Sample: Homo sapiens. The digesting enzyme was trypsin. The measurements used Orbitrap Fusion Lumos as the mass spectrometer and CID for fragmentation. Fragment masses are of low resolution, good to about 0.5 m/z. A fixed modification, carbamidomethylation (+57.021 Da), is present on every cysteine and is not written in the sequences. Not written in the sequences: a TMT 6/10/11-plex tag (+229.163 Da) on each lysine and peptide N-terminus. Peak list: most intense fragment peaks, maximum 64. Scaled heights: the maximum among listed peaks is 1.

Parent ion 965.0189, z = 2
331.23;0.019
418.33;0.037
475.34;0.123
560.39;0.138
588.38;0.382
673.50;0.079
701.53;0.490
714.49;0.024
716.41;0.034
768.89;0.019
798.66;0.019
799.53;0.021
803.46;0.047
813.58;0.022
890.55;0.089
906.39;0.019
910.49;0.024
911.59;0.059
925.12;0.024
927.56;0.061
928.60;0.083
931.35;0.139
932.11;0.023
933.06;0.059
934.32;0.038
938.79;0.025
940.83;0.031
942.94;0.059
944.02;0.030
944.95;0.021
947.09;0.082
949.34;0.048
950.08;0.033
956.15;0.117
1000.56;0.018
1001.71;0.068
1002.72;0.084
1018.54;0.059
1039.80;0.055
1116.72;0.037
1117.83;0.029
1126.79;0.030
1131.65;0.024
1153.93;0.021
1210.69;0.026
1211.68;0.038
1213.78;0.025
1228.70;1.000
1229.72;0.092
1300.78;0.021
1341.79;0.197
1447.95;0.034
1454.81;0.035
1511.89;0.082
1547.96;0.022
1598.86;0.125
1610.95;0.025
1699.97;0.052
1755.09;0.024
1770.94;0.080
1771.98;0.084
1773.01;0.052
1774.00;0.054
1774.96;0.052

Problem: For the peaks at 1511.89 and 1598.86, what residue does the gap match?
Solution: The gap is 86.97, which matches serine (S), residue mass 87.03.

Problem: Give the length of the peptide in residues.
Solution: Length: 16 residues.

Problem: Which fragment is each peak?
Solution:
716.41 → y6
803.46 → y7
890.55 → y8
1018.54 → y9
1131.65 → y10
1228.70 → y11
1341.79 → y12
1454.81 → y13
1511.89 → y14
1598.86 → y15
331.23 → b1
418.33 → b2
475.34 → b3
588.38 → b4
701.53 → b5
798.66 → b6
911.59 → b7
1039.80 → b8
1126.79 → b9
1213.78 → b10
1300.78 → b11
1447.95 → b12
1610.95 → b13
1755.09 → b15
1000.56 → y9-H2O
1210.69 → y11-H2O
1211.68 → y11-NH3
560.39 → a4
673.50 → a5
956.15 → precursor-H2O^2+
1229.72 → y11 13C

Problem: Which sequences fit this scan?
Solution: TSGLLPLQSSSFYGSR, probability 0.99

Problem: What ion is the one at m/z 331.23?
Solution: m/z 331.23 corresponds to b1, i.e. the first residue (T), charge 1+.

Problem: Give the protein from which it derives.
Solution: Ubiquitin carboxyl-terminal hydrolase 37 (USP37, Q86T82), residues 258 to 273.